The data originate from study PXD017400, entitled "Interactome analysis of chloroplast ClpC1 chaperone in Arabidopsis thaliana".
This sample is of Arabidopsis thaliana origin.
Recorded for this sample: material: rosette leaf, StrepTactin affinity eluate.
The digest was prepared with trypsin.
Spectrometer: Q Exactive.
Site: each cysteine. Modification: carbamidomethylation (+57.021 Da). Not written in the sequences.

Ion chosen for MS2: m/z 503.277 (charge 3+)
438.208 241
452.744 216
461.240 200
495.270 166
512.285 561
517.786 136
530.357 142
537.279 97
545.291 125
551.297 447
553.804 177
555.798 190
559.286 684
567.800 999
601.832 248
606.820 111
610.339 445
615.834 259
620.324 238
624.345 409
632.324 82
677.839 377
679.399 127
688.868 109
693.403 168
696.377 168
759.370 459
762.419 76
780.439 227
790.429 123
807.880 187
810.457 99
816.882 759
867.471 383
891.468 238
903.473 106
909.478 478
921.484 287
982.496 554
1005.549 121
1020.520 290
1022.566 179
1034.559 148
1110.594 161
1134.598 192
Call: NVSHLKTEPQLEL
Conf.: secure, 99%
Mods: none | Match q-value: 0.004
Fragment ions:
b4	438.208
b5 +L	551.297
b6 +K	679.399
b7 +T	780.439
b8 +E	909.478
b10 +PQ	1134.598
b10²⁺	567.800
b11²⁺ +L	624.345
b12²⁺ +E	688.868
b7-H2O	762.419
b8-H2O	891.468
b10-NH3²⁺	559.286
b11-NH3²⁺	615.834